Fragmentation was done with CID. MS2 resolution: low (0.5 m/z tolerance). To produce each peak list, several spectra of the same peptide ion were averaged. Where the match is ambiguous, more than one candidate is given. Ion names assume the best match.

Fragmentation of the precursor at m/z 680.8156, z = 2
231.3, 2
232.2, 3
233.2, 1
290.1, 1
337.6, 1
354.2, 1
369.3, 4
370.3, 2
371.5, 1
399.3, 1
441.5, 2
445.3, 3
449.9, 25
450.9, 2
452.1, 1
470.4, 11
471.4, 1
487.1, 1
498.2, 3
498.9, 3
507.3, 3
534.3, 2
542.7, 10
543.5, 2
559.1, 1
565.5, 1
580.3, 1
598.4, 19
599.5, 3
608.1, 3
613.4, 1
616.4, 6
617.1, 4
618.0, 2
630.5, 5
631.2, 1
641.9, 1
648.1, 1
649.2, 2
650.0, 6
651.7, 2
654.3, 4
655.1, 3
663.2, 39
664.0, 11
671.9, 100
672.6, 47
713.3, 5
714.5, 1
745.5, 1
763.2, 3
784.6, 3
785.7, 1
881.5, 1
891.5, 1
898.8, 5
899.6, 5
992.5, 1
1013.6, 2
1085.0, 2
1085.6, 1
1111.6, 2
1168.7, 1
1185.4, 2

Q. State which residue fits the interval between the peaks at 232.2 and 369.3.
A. The residue mass of histidine (H) is 137.1, which matches the gap of 137.1.

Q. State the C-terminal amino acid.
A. Residue: arginine (R).

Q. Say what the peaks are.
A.
- 232.2: y2 +GR
- 369.3: y3 +H
- 470.4: y4 +T
- 598.4: y5 +K
- 713.3: y6 +D
- 784.6: y7 +A
- 449.9: y8^2+ +N
- 1013.6: y9 +D
- 507.3: y9^2+
- 542.7: y10^2+ +A
- 616.4: y11^2+ +F
- 763.2: b7
- 445.3: b4-H2O
- 630.5: b6-H2O
- 671.9: p-H2O^2+
- 471.4: y4 iso1
- 599.5: y5 iso1
- 785.7: y7 iso1

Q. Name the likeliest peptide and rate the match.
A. EFADNADKTHGR
P(correct): 0.99

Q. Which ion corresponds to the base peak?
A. For m/z 671.9, the assignment is p-H2O^2+: the whole peptide after loss of water.

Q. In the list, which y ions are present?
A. y2, y3, y4, y5, y6, y7, y8, y9, y10 and y11.

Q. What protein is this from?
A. Respiratory nitrate reductase 1 alpha chain (narG, P09152), residues 525 to 536.